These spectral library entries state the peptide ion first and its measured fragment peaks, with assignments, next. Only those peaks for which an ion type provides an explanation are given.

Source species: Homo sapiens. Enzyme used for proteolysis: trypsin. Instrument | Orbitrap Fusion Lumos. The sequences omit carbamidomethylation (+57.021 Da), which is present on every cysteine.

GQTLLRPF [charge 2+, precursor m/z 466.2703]
120.080	23	imm. F
169.060	31	b2-NH3
186.087	32	b2
187.144	16	int(TL-CO)
197.128	9	int(TL-H2O)
215.138	14	int(TL)
263.138	29	y2
269.124	12	b3-H2O
419.239	24	y3
484.323	11	int(TLLR)
532.324	66	y4
645.407	45	y5
669.400	9	b6
746.455	100	y6
Confidence: 0.99